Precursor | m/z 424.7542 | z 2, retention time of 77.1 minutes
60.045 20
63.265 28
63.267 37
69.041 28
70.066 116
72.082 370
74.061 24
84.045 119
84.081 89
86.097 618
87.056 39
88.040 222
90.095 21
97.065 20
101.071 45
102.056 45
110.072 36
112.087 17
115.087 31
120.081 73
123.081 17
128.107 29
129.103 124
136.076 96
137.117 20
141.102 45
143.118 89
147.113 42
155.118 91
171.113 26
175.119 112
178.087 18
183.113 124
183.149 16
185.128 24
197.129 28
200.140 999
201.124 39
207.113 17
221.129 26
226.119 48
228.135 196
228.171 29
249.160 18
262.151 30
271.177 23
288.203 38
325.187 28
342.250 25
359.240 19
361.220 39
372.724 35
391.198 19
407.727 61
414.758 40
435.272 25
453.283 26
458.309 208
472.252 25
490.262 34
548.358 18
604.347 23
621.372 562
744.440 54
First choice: NIYGILR
Confidence: toss-up
Precursor neutral mass: 847.494 Da
Matched peaks:
Imm-L/I	86.097
a(1)	87.056
Imm-R-17	112.087
Imm-Y	136.076
internal GI-28	143.118
internal GI	171.113
y(1)	175.119
a(2)	200.140
b(2)	228.135
y(2)-17	271.177
y(2)	288.203
b(3)	391.198
y(4)	458.309
y(5)-17	604.347
y(5)	621.372

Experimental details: The sample analysed here came from Drosophila melanogaster. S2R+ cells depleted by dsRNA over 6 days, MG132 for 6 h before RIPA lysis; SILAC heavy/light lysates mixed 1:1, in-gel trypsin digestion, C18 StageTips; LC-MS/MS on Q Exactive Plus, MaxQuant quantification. Recorded for this sample: strain: S2R+; material: cells; silac mix: Hakai knockdown (heavy) vs lacZ control knockdown (light), forward. The peptides result from digestion with trypsin. Instrument: Q Exactive Plus (fragmentation by HCD).